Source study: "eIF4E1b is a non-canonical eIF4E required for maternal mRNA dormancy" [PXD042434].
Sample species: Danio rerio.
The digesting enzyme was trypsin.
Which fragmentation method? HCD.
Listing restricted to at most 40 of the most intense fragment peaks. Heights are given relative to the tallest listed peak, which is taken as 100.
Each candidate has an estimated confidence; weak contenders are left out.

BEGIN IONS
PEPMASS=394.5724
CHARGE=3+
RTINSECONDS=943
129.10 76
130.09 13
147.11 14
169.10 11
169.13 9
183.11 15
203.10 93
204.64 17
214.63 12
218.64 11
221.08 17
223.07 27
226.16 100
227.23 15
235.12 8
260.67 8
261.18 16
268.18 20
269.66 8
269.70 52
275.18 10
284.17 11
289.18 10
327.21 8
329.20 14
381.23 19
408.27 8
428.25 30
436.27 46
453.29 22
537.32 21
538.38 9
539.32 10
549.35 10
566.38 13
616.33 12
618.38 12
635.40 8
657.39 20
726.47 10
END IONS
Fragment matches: 203.10 = y2, 214.63 = y4++, 218.64 = b4-NH3++, 268.18 = b2-NH3, 275.18 = b5-NH3++, 327.21 = b6++, 428.25 = y4, 436.27 = b4-NH3, 453.29 = b4, 538.38 = a5, 549.35 = b5-NH3, 566.38 = b5, 616.33 = y6, 635.40 = b6-H2O
Peptide: KRPALSTPKPS
Estimated probability: 0.99
Could also be: none
Monoisotopic mass: 1180.6928 Da | Precursor mass error: +2.2 ppm | Bond coverage: 5 of 10 | Measured neutral mass: 1180.695 Da | Specificity: one end was not made by the enzyme | Order not shown by the fragments: K1-A4, P8-K9, P10-S11